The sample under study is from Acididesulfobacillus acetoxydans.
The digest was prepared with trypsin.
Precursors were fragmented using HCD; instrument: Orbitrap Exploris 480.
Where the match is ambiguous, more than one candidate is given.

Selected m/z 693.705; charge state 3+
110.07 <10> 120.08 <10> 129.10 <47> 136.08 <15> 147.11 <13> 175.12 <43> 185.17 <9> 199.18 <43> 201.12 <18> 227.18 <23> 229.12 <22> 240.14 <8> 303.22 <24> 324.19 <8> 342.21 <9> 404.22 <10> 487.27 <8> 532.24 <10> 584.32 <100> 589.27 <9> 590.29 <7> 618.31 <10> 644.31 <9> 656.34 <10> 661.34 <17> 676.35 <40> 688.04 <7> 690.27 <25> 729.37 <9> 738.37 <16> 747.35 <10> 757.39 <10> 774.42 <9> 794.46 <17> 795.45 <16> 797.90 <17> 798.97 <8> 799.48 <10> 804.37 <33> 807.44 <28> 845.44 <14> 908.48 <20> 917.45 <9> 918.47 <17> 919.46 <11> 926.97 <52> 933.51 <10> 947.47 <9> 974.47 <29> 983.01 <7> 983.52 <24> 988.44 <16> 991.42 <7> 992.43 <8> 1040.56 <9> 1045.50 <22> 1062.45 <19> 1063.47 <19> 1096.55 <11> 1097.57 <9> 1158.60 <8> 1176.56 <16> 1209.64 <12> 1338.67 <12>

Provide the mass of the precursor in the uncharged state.
Evaluating 3 × (m/z − 1.00728) gives 2078.093 Da.

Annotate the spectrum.
* 110.07 = immonium H
* 129.10 = y1-H2O
* 136.08 = immonium Y
* 147.11 = y1
* 199.18 = a2
* 227.18 = b2
* 404.22 = y7^2
* 618.31 = y16^3
* 688.04 = prec-NH3^3
* 729.37 = y13-H2O^2
* 738.37 = y13^2
* 807.44 = y7
* 845.44 = y15^2
* 908.48 = y8
* 926.97 = y16^2
* 983.52 = y17^2
* 1096.55 = y10
* 1209.64 = y11
* 1338.67 = y12

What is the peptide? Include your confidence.
ILYTLHELGMTPNKAYSK
Chance of being right: 99%
Competing matches: none found